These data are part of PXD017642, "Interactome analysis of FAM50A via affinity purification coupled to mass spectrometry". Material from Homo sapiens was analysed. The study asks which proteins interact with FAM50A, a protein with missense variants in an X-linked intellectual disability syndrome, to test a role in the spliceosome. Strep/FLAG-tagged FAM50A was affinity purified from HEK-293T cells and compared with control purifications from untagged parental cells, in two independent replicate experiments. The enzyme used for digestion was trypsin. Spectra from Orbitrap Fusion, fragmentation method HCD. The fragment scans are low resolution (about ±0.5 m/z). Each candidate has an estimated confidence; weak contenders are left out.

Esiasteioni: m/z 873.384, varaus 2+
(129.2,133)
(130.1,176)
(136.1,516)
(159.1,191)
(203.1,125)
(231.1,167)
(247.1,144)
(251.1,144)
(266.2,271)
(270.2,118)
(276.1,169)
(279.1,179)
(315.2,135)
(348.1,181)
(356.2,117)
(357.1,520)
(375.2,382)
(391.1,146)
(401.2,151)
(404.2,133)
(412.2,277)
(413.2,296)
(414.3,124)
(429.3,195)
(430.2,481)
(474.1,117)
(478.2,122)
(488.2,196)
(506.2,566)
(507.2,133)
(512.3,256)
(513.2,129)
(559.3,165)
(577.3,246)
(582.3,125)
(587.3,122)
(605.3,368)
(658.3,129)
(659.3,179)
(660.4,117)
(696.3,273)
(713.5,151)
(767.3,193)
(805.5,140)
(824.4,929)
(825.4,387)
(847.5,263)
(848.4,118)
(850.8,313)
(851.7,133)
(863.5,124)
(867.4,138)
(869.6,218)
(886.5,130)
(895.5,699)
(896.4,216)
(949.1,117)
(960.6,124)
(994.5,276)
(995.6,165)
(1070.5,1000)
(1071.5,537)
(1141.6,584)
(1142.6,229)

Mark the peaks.
y2: 247.1
y4: 512.3
y5: 659.3
y7: 886.5
y9: 1070.5
y10: 1141.6
b2: 231.1
b5: 506.2
b6: 605.3
b5-H2O: 488.2
b6-H2O: 587.3
b7-H2O: 658.3
a2: 203.1
a5: 478.2
a6: 577.3
b4-H2O or y3-H2O: 357.1
b4 or y3: 375.2
b5+i: 507.2
y9+i: 1071.5
y10+i: 1142.6

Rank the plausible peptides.
DDSGMVAPSNIFHQPM (99%)

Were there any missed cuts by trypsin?
Missed cleavages: none.

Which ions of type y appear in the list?
y2, y4, y5, y7, y9 and y10.

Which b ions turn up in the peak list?
b2, b5 and b6.

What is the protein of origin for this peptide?
Ankyrin repeat and KH domain-containing protein 1 (ANKHD1, Q8IWZ3), residues 2444 to 2459.